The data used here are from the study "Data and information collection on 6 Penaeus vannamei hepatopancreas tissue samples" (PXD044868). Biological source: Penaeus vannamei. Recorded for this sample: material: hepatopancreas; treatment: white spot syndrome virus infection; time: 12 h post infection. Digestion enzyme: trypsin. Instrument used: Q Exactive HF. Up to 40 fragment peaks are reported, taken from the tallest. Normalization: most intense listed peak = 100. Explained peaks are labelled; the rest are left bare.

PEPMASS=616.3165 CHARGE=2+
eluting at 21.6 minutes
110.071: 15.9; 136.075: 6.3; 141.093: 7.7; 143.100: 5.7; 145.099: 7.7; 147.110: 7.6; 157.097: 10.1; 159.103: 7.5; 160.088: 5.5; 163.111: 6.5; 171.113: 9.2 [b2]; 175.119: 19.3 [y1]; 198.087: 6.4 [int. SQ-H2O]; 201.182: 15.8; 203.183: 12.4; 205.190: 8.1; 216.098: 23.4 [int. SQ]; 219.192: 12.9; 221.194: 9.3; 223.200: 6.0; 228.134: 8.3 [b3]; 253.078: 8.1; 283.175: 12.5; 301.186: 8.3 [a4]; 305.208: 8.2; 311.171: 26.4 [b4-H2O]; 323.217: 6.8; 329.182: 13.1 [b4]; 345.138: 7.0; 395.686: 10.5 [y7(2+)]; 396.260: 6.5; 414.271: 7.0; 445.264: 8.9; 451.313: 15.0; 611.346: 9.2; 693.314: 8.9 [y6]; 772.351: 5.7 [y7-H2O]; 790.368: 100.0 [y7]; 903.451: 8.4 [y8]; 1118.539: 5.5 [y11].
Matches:
  LGGTLPSQSSER | 99%
Precursor error: -1.6 ppm
Explained intensity: 52%
Backbone bonds with an ion: 7 of 11